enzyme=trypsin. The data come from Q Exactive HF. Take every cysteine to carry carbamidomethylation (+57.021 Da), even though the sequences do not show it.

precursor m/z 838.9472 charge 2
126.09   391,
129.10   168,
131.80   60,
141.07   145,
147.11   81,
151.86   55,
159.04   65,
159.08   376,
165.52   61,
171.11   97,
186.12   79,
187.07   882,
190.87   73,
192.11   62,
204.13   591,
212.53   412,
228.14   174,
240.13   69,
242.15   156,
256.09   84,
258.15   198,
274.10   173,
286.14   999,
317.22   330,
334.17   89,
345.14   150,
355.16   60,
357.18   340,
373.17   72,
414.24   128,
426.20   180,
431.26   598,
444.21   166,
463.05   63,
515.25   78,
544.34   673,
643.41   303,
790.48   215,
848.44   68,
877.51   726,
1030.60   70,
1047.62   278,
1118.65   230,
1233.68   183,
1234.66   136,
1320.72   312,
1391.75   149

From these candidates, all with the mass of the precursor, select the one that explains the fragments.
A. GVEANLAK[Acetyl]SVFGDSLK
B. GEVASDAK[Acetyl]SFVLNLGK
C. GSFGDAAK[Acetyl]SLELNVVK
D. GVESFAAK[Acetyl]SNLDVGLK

Answer: B
Matched b and y ions stand at 5 for A, 17 for B, 1 for C and 5 for D.

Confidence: almost certain
Fragment matches: [(147.11, "y1"), (204.13, "y2"), (317.22, "y3"), (431.26, "y4"), (544.34, "y5"), (643.41, "y6"), (790.48, "y7"), (877.51, "y8"), (1047.62, "y9"), (1118.65, "y10"), (1233.68, "y11"), (1320.72, "y12"), (1391.75, "y13"), (187.07, "b2"), (286.14, "b3"), (357.18, "b4"), (444.21, "b5"), (129.10, "y1-H2O"), (186.12, "y2-H2O"), (414.24, "y4-NH3"), (1030.60, "y9-NH3"), (426.20, "b5-H2O"), (159.08, "a2"), (258.15, "a3"), (171.11, "int VA"), (228.14, "int LN"), (242.15, "int AK[Acetyl]"), (256.09, "int ASD-H2O"), (274.10, "int ASD"), (334.17, "int SFV"), (345.14, "int ASDA"), (373.17, "int VASD"), (126.09, "imm(K(ac)-NH3)")]